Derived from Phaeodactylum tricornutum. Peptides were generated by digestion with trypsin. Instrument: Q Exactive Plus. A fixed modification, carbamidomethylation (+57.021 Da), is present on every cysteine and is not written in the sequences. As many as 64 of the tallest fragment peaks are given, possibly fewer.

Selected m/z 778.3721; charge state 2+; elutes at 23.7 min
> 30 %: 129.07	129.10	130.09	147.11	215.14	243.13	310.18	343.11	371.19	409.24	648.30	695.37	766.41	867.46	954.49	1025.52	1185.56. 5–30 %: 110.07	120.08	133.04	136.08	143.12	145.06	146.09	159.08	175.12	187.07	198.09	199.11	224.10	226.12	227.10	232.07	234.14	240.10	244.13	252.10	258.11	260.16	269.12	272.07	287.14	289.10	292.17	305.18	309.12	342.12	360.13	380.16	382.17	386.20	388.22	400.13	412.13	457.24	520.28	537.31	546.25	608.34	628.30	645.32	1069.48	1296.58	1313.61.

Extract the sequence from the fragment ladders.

Since the precursor at m/z 778.3721 has charge 2+, its neutral mass is 1554.730 Da.

y fragments, read from the C-terminus, starting with one water and one proton (19.018):
y1 147.11: +128.09 = K
y2 310.18: +163.07 = Y
y3 409.24: +99.06 = V
y4 537.31: +128.07 = Q
y5 608.34: +71.03 = A
y6 695.37: +87.03 = S
y7 766.41: +71.04 = A
y8 867.46: +101.05 = T
y9 954.49: +87.03 = S
y10 1025.52: +71.03 = A
y11 1185.56: +160.04 = C(+57.02)
y12 1313.61: +128.05 = Q
MH+ minus the last y ion: 242.13 = a mass that would fit E + L/I, or K + N

b series, N-terminal residue first, counted from a proton (1.007):
b2 243.13: +242.12 = a mass that would fit E + L/I, or K + N
b3 371.19: +128.06 = Q

What the steps support is <gap 242.12>QCASTASAQVYK; they leave the rest open.

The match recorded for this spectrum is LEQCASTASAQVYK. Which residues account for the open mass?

242.12: LE, 242.127 by calculation
Peptide mass: 1554.735 Da (calculated).

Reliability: almost certain, 99%
Ions assigned: 129.10 is y1-H2O, 130.09 is y1-NH3, 133.04 is immonium C(cam), 136.08 is immonium Y, 147.11 is y1, 159.08 is internal AS, 215.14 is a2, 232.07 is internal CA, 240.10 is internal EQ-H2O, 243.13 is b2, 258.11 is internal EQ, 269.12 is internal SAQ-H2O, 287.14 is internal SAQ, 289.10 is internal QC, 292.17 is y2-H2O, 310.18 is y2, 360.13 is internal QCA, 371.19 is b3, 386.20 is internal SAQV, 409.24 is y3, 520.28 is y4-NH3, 537.31 is y4, 608.34 is y5, 648.30 is y12-H2O^2+, 695.37 is y6, 766.41 is y7, 867.46 is y8, 954.49 is y9, 1025.52 is y10, 1185.56 is y11, 1296.58 is y12-NH3, 1313.61 is y12